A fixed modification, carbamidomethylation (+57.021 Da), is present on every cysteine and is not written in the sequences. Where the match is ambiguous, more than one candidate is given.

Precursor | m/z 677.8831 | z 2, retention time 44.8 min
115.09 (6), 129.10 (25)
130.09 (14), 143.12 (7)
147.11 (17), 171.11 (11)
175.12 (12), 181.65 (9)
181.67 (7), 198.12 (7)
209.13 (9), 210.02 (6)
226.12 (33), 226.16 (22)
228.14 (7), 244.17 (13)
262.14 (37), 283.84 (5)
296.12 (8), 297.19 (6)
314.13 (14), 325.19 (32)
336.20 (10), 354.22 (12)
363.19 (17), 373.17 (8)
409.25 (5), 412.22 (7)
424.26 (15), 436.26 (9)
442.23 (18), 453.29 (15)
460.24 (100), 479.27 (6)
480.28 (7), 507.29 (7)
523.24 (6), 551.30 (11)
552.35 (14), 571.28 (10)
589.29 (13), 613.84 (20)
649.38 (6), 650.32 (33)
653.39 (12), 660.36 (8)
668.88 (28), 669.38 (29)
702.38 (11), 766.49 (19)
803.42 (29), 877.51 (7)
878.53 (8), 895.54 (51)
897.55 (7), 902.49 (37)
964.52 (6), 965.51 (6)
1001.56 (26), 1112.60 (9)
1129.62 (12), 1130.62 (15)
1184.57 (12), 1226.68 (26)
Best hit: KPQVVTIEPTDK
Estimated probability: 99%
Next best: none
Mods: none
Chemical formula: C60H103N15O20
Mass error: +0.9 ppm
Bonds covered: 11 of 11
Source protein: Conserved protein (Rv1906c, O07726)
Species: Mycobacterium tuberculosis
Assigned peaks: 129.10 y1-H2O | 130.09 y1-NH3 | 147.11 y1 | 198.12 int(PQ-CO) | 209.13 b2-NH3 | 226.12 int(PQ) | 226.16 b2 | 228.14 int(QV) | 262.14 y2 | 296.12 int(PTD-H2O) | 314.13 int(PTD) | 325.19 int(PQV) | 336.20 b3-H2O | 354.22 b3 | 363.19 y3 | 424.26 int(PQVV) | 436.26 b4-NH3 | 442.23 y4-H2O | 453.29 b4 | 460.24 y4 | 552.35 b5 | 571.28 y5-H2O | 589.29 y5 | 613.84 y11^2+ | 653.39 b6 | 668.88 prec-H2O^2+ | 669.38 prec-NH3^2+ | 702.38 y6 | 766.49 b7 | 803.42 y7 | 877.51 b8-H2O | 895.54 b8 | 902.49 y8 | 1001.56 y9 | 1112.60 y10-NH3 | 1129.62 y10 | 1130.62 y10 M+1 | 1226.68 y11

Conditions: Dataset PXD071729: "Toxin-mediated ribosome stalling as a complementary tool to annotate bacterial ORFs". Organism: Mycobacterium tuberculosis H37Rv. Peptides were generated by digestion with trypsin. Note that the instrument was Orbitrap Eclipse.